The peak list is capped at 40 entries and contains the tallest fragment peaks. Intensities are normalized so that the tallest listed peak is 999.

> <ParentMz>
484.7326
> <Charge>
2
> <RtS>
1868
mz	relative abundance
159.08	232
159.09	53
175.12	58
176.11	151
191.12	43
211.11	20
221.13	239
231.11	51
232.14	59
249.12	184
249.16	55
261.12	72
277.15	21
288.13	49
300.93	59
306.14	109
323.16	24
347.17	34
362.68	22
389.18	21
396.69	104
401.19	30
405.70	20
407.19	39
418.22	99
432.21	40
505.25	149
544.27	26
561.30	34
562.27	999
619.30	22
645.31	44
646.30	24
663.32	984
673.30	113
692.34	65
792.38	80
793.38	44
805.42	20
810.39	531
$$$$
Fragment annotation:
m/z 159.08: b2
m/z 159.09: immonium W
m/z 175.12: y1
m/z 221.13: int(FT-CO)
m/z 231.11: int(FT-H2O)
m/z 232.14: y2
m/z 249.12: int(FT)
m/z 288.13: b3-H2O
m/z 306.14: b3
m/z 323.16: y6-H2O^2
m/z 389.18: b4-H2O
m/z 396.69: y7-H2O^2
m/z 401.19: y3-NH3
m/z 405.70: y7^2
m/z 407.19: b4
m/z 418.22: y3
m/z 432.21: y8-H2O^2
m/z 505.25: y4
m/z 544.27: y5-H2O
m/z 562.27: y5
m/z 645.31: y6-H2O
m/z 646.30: y6-NH3
m/z 663.32: y6
m/z 792.38: y7-H2O
m/z 810.39: y7
Possible sequences: {"SAFTGSWGR": "99%"}
PTMs: none
Calculated mass: 967.4512 Da
Explained intensity: 85%
Bond coverage: 7 of 8
Measured neutral mass: 967.451 Da
Residues the ladder does not order: S1-A2

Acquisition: Proteome-wide survey of lysine lactylation in the necrotrophic plant pathogen Botrytis cinerea. Mycelial proteins from a pooled set of cultures were digested, lactylated peptides were enriched with a pan anti-lactyllysine antibody and identified by LC-MS/MS; there is no comparison between conditions. Recorded for this sample: organism: Botrytis cinerea; strain: B05.10; material: mycelium; genotype: wild type; medium: YEPD; extract: anti-lactyllysine enriched tryptic peptides. Protease for the digest: trypsin. Spectra were recorded on Q Exactive HF using HCD fragmentation.